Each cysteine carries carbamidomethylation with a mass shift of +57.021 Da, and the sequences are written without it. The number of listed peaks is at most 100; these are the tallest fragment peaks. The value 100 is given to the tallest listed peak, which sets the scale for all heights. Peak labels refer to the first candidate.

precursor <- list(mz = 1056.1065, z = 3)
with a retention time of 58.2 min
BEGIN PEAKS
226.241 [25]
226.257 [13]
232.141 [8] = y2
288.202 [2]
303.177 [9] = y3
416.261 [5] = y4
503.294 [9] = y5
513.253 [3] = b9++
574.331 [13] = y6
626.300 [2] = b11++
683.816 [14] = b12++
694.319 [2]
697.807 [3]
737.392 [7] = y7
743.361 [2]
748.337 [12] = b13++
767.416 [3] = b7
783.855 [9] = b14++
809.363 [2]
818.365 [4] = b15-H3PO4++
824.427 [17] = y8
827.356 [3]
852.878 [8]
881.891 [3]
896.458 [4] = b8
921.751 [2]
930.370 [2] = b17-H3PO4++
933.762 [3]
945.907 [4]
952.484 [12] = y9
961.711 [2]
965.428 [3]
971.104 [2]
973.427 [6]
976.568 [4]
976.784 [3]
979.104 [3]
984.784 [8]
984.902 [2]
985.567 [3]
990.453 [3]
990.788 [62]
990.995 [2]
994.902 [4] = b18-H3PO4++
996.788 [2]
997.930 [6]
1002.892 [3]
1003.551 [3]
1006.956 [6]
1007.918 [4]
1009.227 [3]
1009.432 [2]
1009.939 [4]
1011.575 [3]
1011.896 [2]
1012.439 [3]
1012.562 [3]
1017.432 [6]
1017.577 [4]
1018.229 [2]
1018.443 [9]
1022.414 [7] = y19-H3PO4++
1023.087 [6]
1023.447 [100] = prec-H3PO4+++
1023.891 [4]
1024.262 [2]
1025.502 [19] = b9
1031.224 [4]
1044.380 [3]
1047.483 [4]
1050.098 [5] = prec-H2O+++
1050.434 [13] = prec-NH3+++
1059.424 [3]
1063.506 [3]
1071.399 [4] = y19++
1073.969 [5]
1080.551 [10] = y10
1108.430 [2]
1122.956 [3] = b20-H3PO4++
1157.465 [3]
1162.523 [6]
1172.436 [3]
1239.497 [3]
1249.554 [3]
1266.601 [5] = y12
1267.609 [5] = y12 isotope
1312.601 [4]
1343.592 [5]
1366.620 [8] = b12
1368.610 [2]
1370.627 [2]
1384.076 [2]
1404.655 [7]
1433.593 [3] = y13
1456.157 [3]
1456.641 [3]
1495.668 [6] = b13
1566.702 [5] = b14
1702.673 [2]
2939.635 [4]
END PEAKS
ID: TALSTHREEPEDEAS(+79.97)S(+79.97)GEQQSYASLAGR (0.99)
PTMs: phosphorylation on S15 and phosphorylation on S16
Elemental formula: C122H194N38O57P2
Intensity explained: 50%
Cleavages seen: 18 of 27
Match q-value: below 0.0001
Measured neutral mass: 3165.298 Da
Order taken from the database: T1-R7, P10-E11, G17-E18, G27-R28

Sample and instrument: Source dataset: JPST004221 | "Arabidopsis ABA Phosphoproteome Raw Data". Sampled organism(s): Arabidopsis thaliana. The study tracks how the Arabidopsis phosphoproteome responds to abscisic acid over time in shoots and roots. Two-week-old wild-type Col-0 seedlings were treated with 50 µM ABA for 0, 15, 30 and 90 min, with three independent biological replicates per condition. Sample details: strain: Col-0; genotype: wild type; material: root; treatment: abscisic acid (ABA); dose: 50 µM; time: 0 min; extract: phosphopeptide enrichment (HAMMOC). Enzyme used for proteolysis: trypsin. Spectra from Q Exactive, fragmentation method HCD.